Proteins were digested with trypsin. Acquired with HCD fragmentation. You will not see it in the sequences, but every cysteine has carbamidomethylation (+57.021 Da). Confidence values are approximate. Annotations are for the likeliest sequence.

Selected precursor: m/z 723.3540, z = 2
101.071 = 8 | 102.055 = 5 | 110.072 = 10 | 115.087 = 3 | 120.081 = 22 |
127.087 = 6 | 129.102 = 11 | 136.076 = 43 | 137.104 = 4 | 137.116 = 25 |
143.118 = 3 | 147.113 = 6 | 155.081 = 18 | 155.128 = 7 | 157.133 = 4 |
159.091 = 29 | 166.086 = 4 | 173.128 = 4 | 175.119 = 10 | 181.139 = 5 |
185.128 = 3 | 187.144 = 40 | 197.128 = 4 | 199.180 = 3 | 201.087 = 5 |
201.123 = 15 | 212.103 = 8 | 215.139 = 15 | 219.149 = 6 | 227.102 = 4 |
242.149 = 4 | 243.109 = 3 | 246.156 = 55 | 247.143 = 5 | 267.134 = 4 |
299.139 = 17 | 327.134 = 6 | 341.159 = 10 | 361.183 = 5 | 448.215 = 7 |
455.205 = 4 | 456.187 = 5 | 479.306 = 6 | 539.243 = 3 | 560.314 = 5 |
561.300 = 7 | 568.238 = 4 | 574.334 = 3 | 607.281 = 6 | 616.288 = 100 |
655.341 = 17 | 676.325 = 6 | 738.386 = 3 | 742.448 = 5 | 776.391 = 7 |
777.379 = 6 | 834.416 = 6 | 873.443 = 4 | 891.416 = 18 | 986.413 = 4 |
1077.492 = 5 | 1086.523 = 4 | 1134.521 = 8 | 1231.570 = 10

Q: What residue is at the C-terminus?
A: Arginine (R)

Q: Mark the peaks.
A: int. PG-CO (127.087) | int. PG (155.081) | W immonium (159.091) | int. IS-CO (173.128) | y1 (175.119) | a2 (187.144) | b2-H2O (197.128) | int. IS (201.123) | b2 (215.139) | y2 (246.156) | int. PGW (341.159) | y3 (361.183) | y4 (448.215) | int. PGWN (455.205) | y5 (561.300) | y11-H2O(2+) (607.281) | y11(2+) (616.288) | y6 (676.325) | y7 (777.379) | y8 (891.416) | y9 (1077.492) | y10 (1134.521) | y11 (1231.570)

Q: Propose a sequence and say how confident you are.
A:
1. TLPGWNTDISN[Deamidated]AR | almost certain

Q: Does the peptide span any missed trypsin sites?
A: The peptide contains none.

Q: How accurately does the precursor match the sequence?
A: The m/z should be 723.3546 in theory, so the error is -0.8 ppm.

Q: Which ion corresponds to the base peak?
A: Peak m/z 616.288 -> y11(2+): the last 11 residues (PGWNTDISNAR), charge 2+.